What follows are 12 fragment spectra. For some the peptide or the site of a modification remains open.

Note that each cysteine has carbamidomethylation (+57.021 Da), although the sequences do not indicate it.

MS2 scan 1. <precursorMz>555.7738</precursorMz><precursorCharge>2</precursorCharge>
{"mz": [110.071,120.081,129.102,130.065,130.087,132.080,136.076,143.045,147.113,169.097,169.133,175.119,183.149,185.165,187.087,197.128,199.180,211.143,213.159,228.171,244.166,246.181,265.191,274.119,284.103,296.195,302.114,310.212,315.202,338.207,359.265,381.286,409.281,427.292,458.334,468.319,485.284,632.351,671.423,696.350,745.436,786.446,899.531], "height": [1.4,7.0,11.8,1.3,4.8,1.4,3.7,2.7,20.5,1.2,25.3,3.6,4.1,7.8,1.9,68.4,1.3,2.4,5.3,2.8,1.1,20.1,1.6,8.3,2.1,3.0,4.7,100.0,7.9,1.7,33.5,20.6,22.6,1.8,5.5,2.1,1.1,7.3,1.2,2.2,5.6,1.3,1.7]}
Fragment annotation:
- y1, 175.12
- y5, 696.35
- b2, 302.11
- y4-CH4SO, 485.28
- y5-CH4SO, 632.35
- y6-CH4SO, 745.44
- b2-H2O, 284.10
- a2, 274.12
- imm(F), 120.08
Putative peptide: DWLFNIM[Oxidation]R
How sure: fair, 65%
Competing matches: other, speculative, 35%

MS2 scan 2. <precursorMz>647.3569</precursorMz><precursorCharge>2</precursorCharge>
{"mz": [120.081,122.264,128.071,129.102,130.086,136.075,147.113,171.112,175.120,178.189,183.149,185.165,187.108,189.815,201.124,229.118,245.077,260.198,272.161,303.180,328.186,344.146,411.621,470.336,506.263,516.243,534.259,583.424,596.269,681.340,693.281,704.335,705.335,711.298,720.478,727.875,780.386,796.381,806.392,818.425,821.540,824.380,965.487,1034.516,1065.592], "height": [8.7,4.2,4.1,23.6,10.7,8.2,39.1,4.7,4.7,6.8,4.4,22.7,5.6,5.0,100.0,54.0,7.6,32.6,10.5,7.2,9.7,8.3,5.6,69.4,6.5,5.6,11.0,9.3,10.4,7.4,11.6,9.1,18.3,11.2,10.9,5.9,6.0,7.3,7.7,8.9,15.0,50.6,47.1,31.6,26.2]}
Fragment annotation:
- y1, 147.11
- y2, 260.20
- y4, 470.34
- y5, 583.42
- y6, 720.48
- y9, 1065.59
- b2, 229.12
- b3, 344.15
- b6, 711.30
- b7, 824.38
- b9, 1034.52
- y1-H2O, 129.10
- y1-NH3, 130.09
- b6-H2O, 693.28
- a2, 201.12
- a7, 796.38
- internal DE, 245.08
Putative peptide: DLDETHLPLLK
How sure: firm, 99%

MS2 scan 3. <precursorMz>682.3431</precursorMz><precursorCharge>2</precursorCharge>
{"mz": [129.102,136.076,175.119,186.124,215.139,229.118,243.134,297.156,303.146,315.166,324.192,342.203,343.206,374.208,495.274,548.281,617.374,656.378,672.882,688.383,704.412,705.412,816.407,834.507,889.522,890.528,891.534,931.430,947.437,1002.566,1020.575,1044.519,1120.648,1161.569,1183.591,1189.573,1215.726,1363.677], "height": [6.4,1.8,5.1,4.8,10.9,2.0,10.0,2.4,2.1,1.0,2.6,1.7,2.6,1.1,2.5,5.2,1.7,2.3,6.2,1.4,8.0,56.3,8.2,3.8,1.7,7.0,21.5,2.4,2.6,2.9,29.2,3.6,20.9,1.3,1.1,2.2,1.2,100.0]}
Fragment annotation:
- y1, 175.12
- y6, 656.38
- y7, 816.41
- y8, 931.43
- y9, 1044.52
- b4, 548.28
- b8, 947.44
- b10, 1189.57
- y10-NH3, 1183.59
- b2-NH3, 303.15
- a10, 1161.57
- parent, 1363.68
- imm(Y), 136.08
Putative peptide: YRLDCPAALER
How sure: good, 90%

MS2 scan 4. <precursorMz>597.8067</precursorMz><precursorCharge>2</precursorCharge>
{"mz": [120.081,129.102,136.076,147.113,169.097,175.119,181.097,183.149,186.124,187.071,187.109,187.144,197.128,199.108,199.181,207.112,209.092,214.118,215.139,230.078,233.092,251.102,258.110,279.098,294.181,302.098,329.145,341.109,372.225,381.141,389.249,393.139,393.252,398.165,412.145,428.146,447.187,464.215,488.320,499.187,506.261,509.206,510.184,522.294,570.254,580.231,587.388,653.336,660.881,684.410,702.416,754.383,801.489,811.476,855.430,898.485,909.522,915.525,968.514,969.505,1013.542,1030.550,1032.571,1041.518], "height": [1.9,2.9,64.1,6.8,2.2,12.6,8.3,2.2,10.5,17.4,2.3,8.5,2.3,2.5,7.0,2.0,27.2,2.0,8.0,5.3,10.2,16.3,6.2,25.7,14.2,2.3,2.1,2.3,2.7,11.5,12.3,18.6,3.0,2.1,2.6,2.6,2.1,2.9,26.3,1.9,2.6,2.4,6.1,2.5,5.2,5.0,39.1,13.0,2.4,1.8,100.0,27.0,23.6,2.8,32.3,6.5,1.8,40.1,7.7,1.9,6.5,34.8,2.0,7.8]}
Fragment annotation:
- y1, 147.11
- y2, 294.18
- y3, 393.25
- y4, 522.29
- y5, 653.34
- y6, 754.38
- y7, 855.43
- y8, 968.51
- y1-H2O, 129.10
- b2-H2O, 209.09
- a2, 199.11
- imm(F), 120.08
Putative peptide: EPLTTMEVFK
How sure: firm, 99%

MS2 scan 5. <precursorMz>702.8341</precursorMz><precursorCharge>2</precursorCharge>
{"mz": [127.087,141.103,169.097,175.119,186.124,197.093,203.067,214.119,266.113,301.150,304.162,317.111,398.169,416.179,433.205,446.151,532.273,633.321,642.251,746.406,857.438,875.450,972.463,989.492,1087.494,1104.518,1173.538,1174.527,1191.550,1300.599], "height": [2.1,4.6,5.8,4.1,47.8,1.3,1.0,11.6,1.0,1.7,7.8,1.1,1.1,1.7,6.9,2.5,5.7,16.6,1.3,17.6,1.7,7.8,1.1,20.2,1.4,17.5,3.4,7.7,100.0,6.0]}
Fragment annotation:
- y1, 175.12
- y2, 304.16
- y3, 433.21
- y4, 532.27
- y5, 633.32
- y6, 746.41
- y7, 875.45
- y8, 989.49
- y9, 1104.52
- y10, 1191.55
- b2, 214.12
- b3, 301.15
- b4, 416.18
- b9, 972.46
- y7-H2O, 857.44
- y9-NH3, 1087.49
- y10-H2O, 1173.54
- y10-NH3, 1174.53
- b2-NH3, 197.09
- b4-H2O, 398.17
- a2, 186.12
- internal SD, 203.07
- internal SDN, 317.11
- internal SDNE, 446.15
Putative peptide: NVSDNELTVEER
How sure: firm, 99%

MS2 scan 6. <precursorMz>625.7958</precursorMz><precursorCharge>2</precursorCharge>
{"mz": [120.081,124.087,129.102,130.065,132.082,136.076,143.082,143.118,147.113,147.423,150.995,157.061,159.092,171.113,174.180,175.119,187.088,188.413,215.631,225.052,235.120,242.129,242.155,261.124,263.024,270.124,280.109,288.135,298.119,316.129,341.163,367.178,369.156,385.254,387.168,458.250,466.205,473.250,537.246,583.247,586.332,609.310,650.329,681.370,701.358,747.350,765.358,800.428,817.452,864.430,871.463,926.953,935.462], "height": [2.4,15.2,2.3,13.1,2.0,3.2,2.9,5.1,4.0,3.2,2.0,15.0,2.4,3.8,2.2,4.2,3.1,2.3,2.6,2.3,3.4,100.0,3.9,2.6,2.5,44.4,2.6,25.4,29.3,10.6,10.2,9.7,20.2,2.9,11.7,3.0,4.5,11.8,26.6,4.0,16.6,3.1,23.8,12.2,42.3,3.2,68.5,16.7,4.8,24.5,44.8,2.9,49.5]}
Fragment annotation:
- y1, 175.12
- y4, 466.21
- y5, 537.25
- y6, 650.33
- y7, 765.36
- y8, 864.43
- y9, 935.46
- b2, 316.13
- b3, 387.17
- y5-CH4SO, 473.25
- y6-CH4SO, 586.33
- y7-CH4SO, 701.36
- y7-H2O, 747.35
- y8-CH4SO, 800.43
- y9-CH4SO, 871.46
- b2-H2O, 298.12
- b3-H2O, 369.16
- b5-H2O, 583.25
- a2, 288.14
- internal AV-CO, 143.12
- internal AV, 171.11
- imm(W), 159.09
Putative peptide: EWAVDLAM[Oxidation]SGR
How sure: firm, 99%

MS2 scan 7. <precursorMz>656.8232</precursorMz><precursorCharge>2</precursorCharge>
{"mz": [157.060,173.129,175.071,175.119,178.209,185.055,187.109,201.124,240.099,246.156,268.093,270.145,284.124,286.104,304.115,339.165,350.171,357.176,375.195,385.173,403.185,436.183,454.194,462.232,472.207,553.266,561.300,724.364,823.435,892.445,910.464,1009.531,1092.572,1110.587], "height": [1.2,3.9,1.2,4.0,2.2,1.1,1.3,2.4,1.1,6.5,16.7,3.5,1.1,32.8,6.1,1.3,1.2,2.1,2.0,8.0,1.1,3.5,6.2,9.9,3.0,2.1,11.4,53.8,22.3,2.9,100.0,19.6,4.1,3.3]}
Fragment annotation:
- y1, 175.12
- y2, 246.16
- y3, 375.20
- y4, 462.23
- y5, 561.30
- y6, 724.36
- y7, 823.44
- y8, 910.46
- y9, 1009.53
- y10, 1110.59
- b3, 304.12
- b4, 403.19
- y8-H2O, 892.45
- y10-H2O, 1092.57
- b2-H2O, 185.06
- b3-H2O, 286.10
- b4-H2O, 385.17
- b5-H2O, 472.21
- a2, 175.07
- internal TV-CO, 173.13
- internal VS, 187.11
- internal TV, 201.12
- internal SVY, 350.17
Putative peptide: DSTVSVYVSEAR
How sure: firm, 99%

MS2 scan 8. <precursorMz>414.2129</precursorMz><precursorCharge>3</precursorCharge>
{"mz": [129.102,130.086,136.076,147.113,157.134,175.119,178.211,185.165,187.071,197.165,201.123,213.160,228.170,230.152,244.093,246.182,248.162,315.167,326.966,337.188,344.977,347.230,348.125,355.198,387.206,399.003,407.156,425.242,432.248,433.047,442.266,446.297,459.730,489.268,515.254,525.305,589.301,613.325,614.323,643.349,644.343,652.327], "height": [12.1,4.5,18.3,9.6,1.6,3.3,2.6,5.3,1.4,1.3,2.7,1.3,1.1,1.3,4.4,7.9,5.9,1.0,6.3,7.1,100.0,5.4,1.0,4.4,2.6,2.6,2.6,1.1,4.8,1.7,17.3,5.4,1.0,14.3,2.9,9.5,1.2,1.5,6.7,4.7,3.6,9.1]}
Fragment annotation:
- y1, 147.11
- y2, 246.18
- y4, 432.25
- y5, 489.27
- y6, 652.33
- b4, 442.27
- b5, 589.30
- y1-H2O, 129.10
- y1-NH3, 130.09
- y2-H2O, 228.17
- b4-NH3, 425.24
- b5-CH4SO, 525.31
- internal GGE, 244.09
- internal EAM[Oxidation], 348.13
- internal YGGE, 407.16
- imm(Y), 136.08
Putative peptide: KIEAM[Oxidation]YGGEVK
How sure: firm, 99%

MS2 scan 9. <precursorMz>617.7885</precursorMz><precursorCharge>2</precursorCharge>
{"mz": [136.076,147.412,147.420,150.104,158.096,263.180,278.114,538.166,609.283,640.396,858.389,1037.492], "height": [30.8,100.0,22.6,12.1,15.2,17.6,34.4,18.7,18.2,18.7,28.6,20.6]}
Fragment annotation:
- y8, 858.39
- b2, 278.11
- parent-NH3^2+, 609.28
- imm(Y), 136.08
Putative peptide: YNVEHVSSGDK
How sure: tentative, 60%
Competing matches: other, tentative, 40%

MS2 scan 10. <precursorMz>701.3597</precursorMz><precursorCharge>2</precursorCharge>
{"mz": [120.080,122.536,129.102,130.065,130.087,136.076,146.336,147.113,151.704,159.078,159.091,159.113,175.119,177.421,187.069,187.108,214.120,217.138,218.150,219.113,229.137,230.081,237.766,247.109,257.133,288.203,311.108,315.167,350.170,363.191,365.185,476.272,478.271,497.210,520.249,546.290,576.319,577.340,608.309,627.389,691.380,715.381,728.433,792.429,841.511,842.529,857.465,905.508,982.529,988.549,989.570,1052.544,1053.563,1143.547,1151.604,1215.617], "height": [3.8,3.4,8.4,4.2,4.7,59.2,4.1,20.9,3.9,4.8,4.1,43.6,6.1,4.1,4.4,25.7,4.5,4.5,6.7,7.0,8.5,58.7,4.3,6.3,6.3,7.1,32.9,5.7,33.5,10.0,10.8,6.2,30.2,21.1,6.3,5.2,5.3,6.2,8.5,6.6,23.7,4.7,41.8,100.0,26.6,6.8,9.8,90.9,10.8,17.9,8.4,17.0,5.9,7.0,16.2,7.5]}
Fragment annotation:
- y1, 147.11
- y2, 218.15
- y3, 365.19
- y4, 478.27
- y5, 577.34
- y6, 691.38
- y7, 792.43
- y8, 905.51
- y9, 1052.54
- y10, 1215.62
- y10^2+, 608.31
- b2, 187.11
- b3, 350.17
- b4, 497.21
- y1-H2O, 129.10
- y1-NH3, 130.09
- y7-CH4SO, 728.43
- y8-CH4SO, 841.51
- y9-CH4SO, 988.55
- b5-CH4SO, 546.29
- a2, 159.11
- internal NV, 214.12
- internal YM[Oxidation], 311.11
- internal TNV, 315.17
- imm(Y), 136.08
Putative peptide: SVYM[Oxidation]ITNVLM[Oxidation]AK
How sure: firm, 99%

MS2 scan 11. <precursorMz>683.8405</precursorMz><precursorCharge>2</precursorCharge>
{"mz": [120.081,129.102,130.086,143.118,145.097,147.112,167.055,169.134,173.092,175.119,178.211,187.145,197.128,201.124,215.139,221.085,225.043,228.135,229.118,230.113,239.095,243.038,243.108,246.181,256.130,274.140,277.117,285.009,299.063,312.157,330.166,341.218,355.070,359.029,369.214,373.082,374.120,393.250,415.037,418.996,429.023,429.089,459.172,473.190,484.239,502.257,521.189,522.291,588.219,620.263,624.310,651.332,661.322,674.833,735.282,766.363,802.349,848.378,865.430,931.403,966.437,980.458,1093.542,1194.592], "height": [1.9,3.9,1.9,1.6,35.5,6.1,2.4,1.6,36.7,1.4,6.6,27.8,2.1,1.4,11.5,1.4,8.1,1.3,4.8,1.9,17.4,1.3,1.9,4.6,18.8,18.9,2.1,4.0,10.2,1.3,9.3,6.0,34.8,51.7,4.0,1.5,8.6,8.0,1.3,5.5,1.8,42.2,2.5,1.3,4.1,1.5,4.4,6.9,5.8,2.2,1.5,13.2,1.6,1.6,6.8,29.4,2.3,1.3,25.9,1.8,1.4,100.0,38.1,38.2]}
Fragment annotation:
- y1, 147.11
- y2, 246.18
- y3, 393.25
- y4, 522.29
- y5, 651.33
- y6, 766.36
- y7, 865.43
- y8, 980.46
- y9, 1093.54
- y10, 1194.59
- b2, 173.09
- b3, 274.14
- y1-H2O, 129.10
- y1-NH3, 130.09
- y11-H2O^2+, 624.31
- b3-H2O, 256.13
- b4-H2O, 369.21
- b5-H2O, 484.24
- a2, 145.10
- parent-H2O^2+, 674.83
- internal TL-CO, 187.15
- internal TL-H2O, 197.13
- internal LD-CO, 201.12
- internal TL, 215.14
- internal LD, 229.12
- internal EF, 277.12
- internal TLD-H2O, 312.16
- internal TLD, 330.17
- internal DEE, 374.12
- internal DVDE, 459.17
- internal VDEE, 473.19
- internal DEEF, 521.19
- imm(F), 120.08
Putative peptide: TATLDVDEEFVK
How sure: firm, 99%

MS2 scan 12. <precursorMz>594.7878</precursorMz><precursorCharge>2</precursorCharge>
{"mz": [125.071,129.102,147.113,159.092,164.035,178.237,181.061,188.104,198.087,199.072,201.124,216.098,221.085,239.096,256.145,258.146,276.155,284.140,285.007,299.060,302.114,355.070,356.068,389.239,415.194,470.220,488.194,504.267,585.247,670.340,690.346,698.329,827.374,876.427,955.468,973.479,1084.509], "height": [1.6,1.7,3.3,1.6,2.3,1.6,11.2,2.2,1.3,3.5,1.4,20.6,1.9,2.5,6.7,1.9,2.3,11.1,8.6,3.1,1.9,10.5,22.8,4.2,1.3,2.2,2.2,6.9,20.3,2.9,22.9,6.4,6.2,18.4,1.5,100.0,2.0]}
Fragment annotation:
- y1, 147.11
- y2, 276.16
- y3, 389.24
- y4, 504.27
- y5, 690.35
- y6, 876.43
- y7, 973.48
- b2, 216.10
- y1-H2O, 129.10
- y2-H2O, 258.15
- y7-H2O, 955.47
- y8-NH3, 1084.51
- b2-H2O, 198.09
- b2-NH3, 199.07
- a2, 188.10
- internal PW-CO, 256.15
- internal PW, 284.14
- internal WD, 302.11
- internal PWW, 470.22
- internal WWD, 488.19
- internal PWWD, 585.25
- internal PWWDI, 698.33
- internal PWWDIE, 827.37
- imm(W), 159.09
Putative peptide: SQPWWDIEK
How sure: firm, 99%

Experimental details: Species in the dataset: Spodoptera frugiperda and Trichoplusia ni. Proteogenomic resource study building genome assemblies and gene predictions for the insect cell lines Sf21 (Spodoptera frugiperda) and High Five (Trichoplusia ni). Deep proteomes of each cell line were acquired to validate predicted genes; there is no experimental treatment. Protease used: trypsin. The peak lists were processed by MaxQuant, which moves fragments of known charge to their 1+ m/z.